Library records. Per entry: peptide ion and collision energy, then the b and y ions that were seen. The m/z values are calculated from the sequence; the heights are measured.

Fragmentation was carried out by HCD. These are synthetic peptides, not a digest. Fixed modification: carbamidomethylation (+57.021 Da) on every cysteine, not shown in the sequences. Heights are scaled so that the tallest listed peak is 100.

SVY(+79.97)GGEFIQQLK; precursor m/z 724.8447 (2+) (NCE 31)
147.113 13 y_1
187.108 53 b_2
260.197 14 y_2
388.255 18 y_3
430.137 36 b_3
516.314 35 y_4
544.180 2 b_5
629.398 24 y_5
631.794 2 y_10^2+
673.223 4 b_6
681.329 8 y_11^2+
776.466 32 y_6
820.291 4 b_7
905.509 10 y_7
933.375 2 b_8
962.531 23 y_8
1019.552 62 y_9
1061.434 2 b_9
1262.582 100 y_10

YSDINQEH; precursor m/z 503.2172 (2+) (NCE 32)
156.077 53 y_1
251.103 32 b_2
285.119 30 y_2
320.656 2 y_5^2+
366.130 33 b_3
413.178 16 y_3
527.221 66 y_4
640.305 38 y_5
755.332 75 y_6
842.364 100 y_7

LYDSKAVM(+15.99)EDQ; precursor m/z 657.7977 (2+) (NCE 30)
147.076 80 y_1
262.103 45 y_2
277.155 56 b_2
391.146 8 y_3
392.182 23 b_3
479.214 9 b_4
538.181 30 y_4
584.763 5 b_10^2+
607.309 9 b_5
637.250 6 y_5
678.346 19 b_6
777.414 25 b_7
836.382 12 y_7
923.414 34 y_8
924.450 21 b_8
1038.441 100 y_9
1053.492 16 b_9
1168.519 32 b_10
1201.504 26 y_10

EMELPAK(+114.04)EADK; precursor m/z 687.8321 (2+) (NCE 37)
147.113 7 y_1
261.090 33 b_2
262.140 5 y_2
333.177 8 y_3
390.133 21 b_3
436.727 19 y_7^2+
462.219 11 y_4
704.357 19 y_5
775.394 19 y_6
872.447 100 y_7
985.531 10 y_8
1114.574 5 y_9

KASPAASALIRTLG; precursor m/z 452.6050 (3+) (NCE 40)
189.123 5 y_2
200.139 9 b_2
228.134 2 b_5^2+
287.171 17 b_3
290.171 2 y_3
307.169 1 b_7^2+
384.224 13 b_4
446.272 34 y_4
455.261 33 b_5
526.298 22 b_6
533.822 3 b_11^2+
559.356 100 y_5
584.346 1 b_12^2+
613.330 13 b_7
672.440 66 y_6
684.367 11 b_8
743.477 24 y_7
797.452 2 b_9
830.509 16 y_8
901.547 2 y_9
972.584 1 y_10

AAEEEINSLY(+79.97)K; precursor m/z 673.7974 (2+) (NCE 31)
143.081 59 b_2
147.113 15 y_1
272.124 26 b_3
390.142 62 y_2
401.167 15 b_4
503.227 27 y_3
530.209 19 b_5
590.259 51 y_4
602.760 2 y_9^2+
643.293 6 b_6
704.302 100 y_5
817.386 65 y_6
946.428 46 y_7
1075.471 33 y_8
1204.513 18 y_9
1275.550 2 y_10

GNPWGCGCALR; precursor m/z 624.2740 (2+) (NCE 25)
172.072 3 b_2
175.119 2 y_1
269.124 3 b_3
455.204 2 b_4
490.215 2 y_8^2+
538.742 100 y_9^2+
576.292 5 y_5
736.323 5 y_6
793.344 22 y_7
979.424 7 y_8
1076.476 6 y_9

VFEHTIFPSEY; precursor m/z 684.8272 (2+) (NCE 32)
182.081 80 y_1
247.144 6 b_2
311.124 8 y_2
398.156 12 y_3
486.253 8 b_8^2+
495.209 66 y_4
513.246 23 b_4
614.293 64 b_5
642.277 14 y_5
727.377 69 b_6
874.446 100 b_7
1058.531 7 b_9
1187.573 6 b_10

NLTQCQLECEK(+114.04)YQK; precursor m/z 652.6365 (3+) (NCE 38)
138.089 22 y_2^2+
147.113 100 y_1
228.134 82 b_2
275.171 27 y_2
329.182 19 b_3
438.235 82 y_3
457.241 10 b_4
485.227 13 y_6^2+
617.271 10 b_5
680.373 85 y_4
809.415 39 y_5
858.414 10 b_7
969.446 89 y_6
1098.488 70 y_7
1211.573 45 y_8
1339.631 11 y_9
1499.662 11 y_10

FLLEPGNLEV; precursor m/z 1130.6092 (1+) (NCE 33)
247.129 2 y_2
261.160 47 b_2
360.213 2 y_3
374.244 13 b_3
503.286 8 b_4
628.330 100 y_6
657.361 2 b_6
757.373 3 y_7
771.404 3 b_7
884.488 3 b_8

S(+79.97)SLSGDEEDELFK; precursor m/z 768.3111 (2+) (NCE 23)
147.113 9 y_1
255.038 6 b_2
294.181 12 y_2
368.122 38 b_3
407.265 7 y_3
455.154 13 b_4
536.308 4 y_4
641.296 21 y_11^2+
651.335 8 y_5
780.377 10 y_6
909.420 14 y_7
1024.447 15 y_8
1081.468 55 y_9
1168.500 100 y_10
1281.584 5 y_11

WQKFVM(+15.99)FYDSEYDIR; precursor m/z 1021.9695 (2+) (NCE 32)
175.119 18 y_1
288.203 100 y_2
315.145 54 b_2
403.230 4 y_3
443.240 14 b_3
566.293 13 y_4
590.309 41 b_4
689.377 16 b_5
782.368 50 y_6
836.412 5 b_6
864.901 59 y_13^2+
897.395 22 y_7
928.930 3 y_14^2+
1060.458 35 y_8
1207.527 46 y_9
1354.562 25 y_10
1453.630 18 y_11
1600.699 12 y_12